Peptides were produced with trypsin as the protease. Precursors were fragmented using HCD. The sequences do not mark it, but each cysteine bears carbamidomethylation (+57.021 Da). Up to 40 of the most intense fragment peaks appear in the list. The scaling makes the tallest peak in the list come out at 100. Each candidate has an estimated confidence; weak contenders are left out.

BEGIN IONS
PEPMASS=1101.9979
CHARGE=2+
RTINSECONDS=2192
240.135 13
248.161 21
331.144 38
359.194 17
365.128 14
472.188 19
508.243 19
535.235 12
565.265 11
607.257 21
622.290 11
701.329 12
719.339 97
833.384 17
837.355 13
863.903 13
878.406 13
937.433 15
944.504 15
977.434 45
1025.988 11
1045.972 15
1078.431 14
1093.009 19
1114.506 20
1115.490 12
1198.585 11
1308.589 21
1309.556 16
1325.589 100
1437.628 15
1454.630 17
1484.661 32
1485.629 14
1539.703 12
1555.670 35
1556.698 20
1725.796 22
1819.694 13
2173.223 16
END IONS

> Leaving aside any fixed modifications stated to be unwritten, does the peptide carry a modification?
No reportable modification.

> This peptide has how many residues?
Its length is 21 residues.

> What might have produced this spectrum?
IGCFGLTEPNHGSNPGGMETK (very high, 99%)

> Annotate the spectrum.
y2 (248.161), b3 (331.144), y3-H2O (359.194), GCF internal (365.128), PGGME internal (472.188), y4 (508.243), b5 (535.235), y5 (565.265), PNHGSN internal (607.257), y6 (622.290), y7-H2O (701.329), y7 (719.339), y8 (833.384), b8 (878.406), y10 (977.434), p-H2O++ (1093.009), y11 (1114.506), y13 (1325.589), y14 (1454.630), b14 (1484.661), y15 (1555.670), y17 (1725.796)

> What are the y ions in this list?
y2, y4, y5, y6, y7, y8, y10, y11, y13, y14, y15 and y17.

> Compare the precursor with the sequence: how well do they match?
From the calculated m/z, 1101.9990, an error of -1.0 ppm follows.